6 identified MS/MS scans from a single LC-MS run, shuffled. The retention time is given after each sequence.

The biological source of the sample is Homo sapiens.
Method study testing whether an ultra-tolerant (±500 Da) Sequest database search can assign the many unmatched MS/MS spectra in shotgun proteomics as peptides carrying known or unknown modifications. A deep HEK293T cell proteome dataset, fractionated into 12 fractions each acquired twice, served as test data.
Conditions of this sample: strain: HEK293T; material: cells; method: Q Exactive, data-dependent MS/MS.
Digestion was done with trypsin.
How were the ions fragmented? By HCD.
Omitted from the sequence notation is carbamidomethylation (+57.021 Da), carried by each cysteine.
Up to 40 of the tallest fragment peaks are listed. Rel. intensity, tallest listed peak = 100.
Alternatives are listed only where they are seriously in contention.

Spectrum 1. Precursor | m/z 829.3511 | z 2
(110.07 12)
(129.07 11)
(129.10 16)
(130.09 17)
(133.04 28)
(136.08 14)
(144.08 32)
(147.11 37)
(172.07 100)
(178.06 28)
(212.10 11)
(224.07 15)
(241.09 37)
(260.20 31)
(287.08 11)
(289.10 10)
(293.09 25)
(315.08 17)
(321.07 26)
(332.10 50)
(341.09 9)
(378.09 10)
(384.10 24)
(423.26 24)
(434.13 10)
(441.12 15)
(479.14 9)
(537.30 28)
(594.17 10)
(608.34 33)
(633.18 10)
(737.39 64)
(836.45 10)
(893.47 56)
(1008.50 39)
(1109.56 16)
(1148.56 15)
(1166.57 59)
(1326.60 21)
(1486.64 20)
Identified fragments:
mz,ion
147.11,y1
260.20,y2
423.26,y3
537.30,y4
608.34,y5
737.39,y6
836.45,y7
893.47,y8
1008.50,y9
1109.56,y10
1166.57,y11
1326.60,y12
1486.64,y13
172.07,b1
332.10,b2
129.10,y1-18
130.09,y1-17
1148.56,y11-18
315.08,b2-17
633.18,b5-17
144.08,a1
321.07,int(CC)
378.09,int(CCG)
434.13,int(CGTD)
479.14,int(CCGT)
133.04,imm. C(cam)
136.08,imm. Y
Possible peptides:
  (carb)-QCCGTDGVEANYIK (99%)
Elution time: 99.6 minutes

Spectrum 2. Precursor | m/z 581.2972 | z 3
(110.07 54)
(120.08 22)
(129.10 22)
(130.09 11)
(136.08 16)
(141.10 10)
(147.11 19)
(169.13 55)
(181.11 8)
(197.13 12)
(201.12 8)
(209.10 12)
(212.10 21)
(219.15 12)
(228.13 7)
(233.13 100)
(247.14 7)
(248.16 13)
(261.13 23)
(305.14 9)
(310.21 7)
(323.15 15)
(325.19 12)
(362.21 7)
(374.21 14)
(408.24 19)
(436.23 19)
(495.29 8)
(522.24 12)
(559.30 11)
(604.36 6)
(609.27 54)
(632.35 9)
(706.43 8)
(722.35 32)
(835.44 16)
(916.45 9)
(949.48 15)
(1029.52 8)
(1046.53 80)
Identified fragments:
mz,ion
147.11,y1
248.16,y2
362.21,y3
522.24,y4
609.27,y5
305.14,y5^2+
722.35,y6
835.44,y7
949.48,y8
1046.53,y9
261.13,b2
374.21,b3
559.30,b5
129.10,y1-18
130.09,y1-17
197.13,b2-64
310.21,b3-64
495.29,b5-64
632.35,b6-64
233.13,a2
181.11,int(AH-28)
201.12,int(LS)
209.10,int(AH)
212.10,int(PN)
228.13,int(LN)
323.15,int(NAH)
325.19,int(PNL)
436.23,int(LNAH)
110.07,imm. H
Possible peptides:
  M(ox)LLNAHPNLLSCNTK (99%)
Elution time: 114.3 minutes

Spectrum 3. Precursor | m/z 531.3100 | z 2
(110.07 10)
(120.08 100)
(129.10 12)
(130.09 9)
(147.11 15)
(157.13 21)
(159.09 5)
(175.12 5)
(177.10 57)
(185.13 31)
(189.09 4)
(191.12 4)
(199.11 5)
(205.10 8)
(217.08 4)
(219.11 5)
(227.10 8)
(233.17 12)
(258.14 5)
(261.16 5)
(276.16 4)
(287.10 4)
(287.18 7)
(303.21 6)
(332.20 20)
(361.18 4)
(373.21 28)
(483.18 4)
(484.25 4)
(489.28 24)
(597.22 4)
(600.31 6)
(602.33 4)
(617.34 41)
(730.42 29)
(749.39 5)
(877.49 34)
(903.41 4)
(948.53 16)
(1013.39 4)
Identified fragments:
mz,ion
147.11,y1
303.21,y2
489.28,y4
617.34,y5
730.42,y6
877.49,y7
948.53,y8
185.13,b2
332.20,b3
129.10,y1-18
130.09,y1-17
600.31,y5-17
157.13,a2
191.12,int(AF-28)
219.11,int(AF)
233.17,int(FL-28)
261.16,int(FL)
120.08,imm. F
Possible peptides:
  IAFLQGERK (99%)
Elution time: 81.2 minutes

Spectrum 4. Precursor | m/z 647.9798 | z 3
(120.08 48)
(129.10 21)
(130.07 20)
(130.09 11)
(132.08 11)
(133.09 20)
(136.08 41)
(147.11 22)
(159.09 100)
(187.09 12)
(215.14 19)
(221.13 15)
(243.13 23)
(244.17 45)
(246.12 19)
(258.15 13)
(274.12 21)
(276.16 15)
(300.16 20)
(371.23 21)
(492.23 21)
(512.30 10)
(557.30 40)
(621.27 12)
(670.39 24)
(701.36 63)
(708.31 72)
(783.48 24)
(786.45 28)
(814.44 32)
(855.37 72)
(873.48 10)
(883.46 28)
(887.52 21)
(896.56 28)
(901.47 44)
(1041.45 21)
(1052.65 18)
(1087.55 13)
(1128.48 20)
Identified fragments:
mz,ion
147.11,y1
276.16,y2
492.23,y4
621.27,y5
708.31,y6
855.37,y7
1041.45,y8
1128.48,y9
557.30,b5
701.36,b7
814.44,b8
901.47,b9
1087.55,b10
129.10,y1-18
130.09,y1-17
258.15,y2-18
883.46,b9-18
786.45,a8
873.48,a9
246.12,int(SW-28)
274.12,int(SW)
120.08,imm. F
159.09,imm. W
Possible peptides:
  RSLAESGLSWFSESEEK (99%)
Elution time: 189.3 minutes

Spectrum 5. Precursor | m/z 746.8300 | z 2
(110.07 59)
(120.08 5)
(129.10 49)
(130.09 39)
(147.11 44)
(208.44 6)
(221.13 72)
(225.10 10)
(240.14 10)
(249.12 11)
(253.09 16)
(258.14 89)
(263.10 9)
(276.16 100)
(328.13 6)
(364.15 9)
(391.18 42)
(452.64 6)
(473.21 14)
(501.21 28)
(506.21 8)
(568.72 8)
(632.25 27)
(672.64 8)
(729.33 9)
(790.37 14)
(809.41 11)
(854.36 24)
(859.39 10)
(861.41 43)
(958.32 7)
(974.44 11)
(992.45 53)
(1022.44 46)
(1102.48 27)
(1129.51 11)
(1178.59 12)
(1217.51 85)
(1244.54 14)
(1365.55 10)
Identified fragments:
mz,ion
147.11,y1
276.16,y2
391.18,y3
506.21,y4
790.37,y6
861.41,y7
992.45,y8
1129.51,y9
1244.54,y10
249.12,b2
364.15,b3
501.21,b4
632.25,b5
859.39,b7
1102.48,b9
1217.51,b10
129.10,y1-18
130.09,y1-17
258.14,y2-18
974.44,y8-18
221.13,a2
473.21,a4
225.10,int(DH-28)
253.09,int(DH)
263.10,int(FD)
110.07,imm. H
120.08,imm. F
Possible peptides:
  TFDHMARQDDEK (99%)
Elution time: 34.4 minutes

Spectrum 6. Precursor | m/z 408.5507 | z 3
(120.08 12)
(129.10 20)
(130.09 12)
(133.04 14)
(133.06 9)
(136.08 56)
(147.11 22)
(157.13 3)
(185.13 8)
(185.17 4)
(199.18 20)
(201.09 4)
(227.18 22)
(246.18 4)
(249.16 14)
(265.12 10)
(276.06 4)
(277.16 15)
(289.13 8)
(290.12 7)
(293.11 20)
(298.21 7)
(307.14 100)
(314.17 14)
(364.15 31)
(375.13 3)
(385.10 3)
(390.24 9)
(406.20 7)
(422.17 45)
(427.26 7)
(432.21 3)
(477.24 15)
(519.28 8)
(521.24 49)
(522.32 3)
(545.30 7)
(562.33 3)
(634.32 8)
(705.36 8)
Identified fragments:
mz,ion
147.11,y1
307.14,y2
422.17,y3
521.24,y4
634.32,y5
705.36,y6
227.18,b2
390.24,b3
519.28,b4
129.10,y1-18
130.09,y1-17
289.13,y2-18
290.12,y2-17
199.18,a2
157.13,int(AL-28)
185.13,int(AL)
201.09,int(EA)
249.16,int(LY-28)
265.12,int(YE-28)
276.06,int(DC)
277.16,int(LY)
293.11,int(YE)
314.17,int(EAL)
364.15,int(YEA)
375.13,int(VDC)
406.20,int(LYE)
477.24,int(LYEA)
133.04,imm. C(cam)
136.08,imm. Y
Possible peptides:
  LLYEALVDCK (99%)
Elution time: 155.3 minutes